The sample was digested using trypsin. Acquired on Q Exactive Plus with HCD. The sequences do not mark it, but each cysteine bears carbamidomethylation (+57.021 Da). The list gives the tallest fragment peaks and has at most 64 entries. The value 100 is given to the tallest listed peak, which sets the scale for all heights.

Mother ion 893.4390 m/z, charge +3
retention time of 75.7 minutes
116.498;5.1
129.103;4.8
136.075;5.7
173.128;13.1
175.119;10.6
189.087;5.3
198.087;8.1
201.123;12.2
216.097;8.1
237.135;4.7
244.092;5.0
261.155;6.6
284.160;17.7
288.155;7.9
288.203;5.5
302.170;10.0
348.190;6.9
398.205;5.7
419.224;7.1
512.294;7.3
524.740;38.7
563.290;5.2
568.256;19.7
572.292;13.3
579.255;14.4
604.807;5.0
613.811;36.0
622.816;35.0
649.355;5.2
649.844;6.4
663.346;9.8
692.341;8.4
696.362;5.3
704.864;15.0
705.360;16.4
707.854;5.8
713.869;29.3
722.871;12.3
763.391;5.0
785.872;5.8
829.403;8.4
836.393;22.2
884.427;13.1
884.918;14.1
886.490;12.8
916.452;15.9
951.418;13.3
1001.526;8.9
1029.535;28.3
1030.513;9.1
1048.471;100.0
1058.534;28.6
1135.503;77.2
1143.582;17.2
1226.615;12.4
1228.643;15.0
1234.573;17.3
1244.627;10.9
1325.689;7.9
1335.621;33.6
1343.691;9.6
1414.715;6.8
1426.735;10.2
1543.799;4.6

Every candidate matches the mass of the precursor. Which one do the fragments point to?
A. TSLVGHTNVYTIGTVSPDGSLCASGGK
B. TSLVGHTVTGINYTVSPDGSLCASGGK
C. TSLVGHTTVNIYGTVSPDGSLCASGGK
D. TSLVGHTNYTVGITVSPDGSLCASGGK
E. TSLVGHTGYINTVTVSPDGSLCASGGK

E
Matched b and y ion counts: 19 for A, 19 for B, 19 for C, 19 for D and 25 for E.

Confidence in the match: 99%
Assigned peaks: 261.155 -> y3 | 348.190 -> y4 | 419.224 -> y5 | 579.255 -> y6 | 692.341 -> y7 | 836.393 -> y9 | 951.418 -> y10 | 1048.471 -> y11 | 524.740 -> y11 2+ | 1135.503 -> y12 | 568.256 -> y12 2+ | 1234.573 -> y13 | 1335.621 -> y14 | 189.087 -> b2 | 302.170 -> b3 | 696.362 -> b7 | 916.452 -> b9 | 1029.535 -> b10 | 1143.582 -> b11 | 572.292 -> b11 2+ | 1244.627 -> b12 | 622.816 -> b12 2+ | 1343.691 -> b13 | 722.871 -> b14 2+ | 1543.799 -> b15 | 129.103 -> y1-H2O | 284.160 -> b3-H2O | 563.290 -> b11-H2O 2+ | 1226.615 -> b12-H2O | 613.811 -> b12-H2O 2+ | 1325.689 -> b13-H2O | 663.346 -> b13-H2O 2+ | 1426.735 -> b14-H2O | 713.869 -> b14-H2O 2+ | 173.128 -> int SL-CO | 198.087 -> int NT-H2O | 201.123 -> int SL | 216.097 -> int NT | 288.155 -> int TVS | 136.075 -> imm Y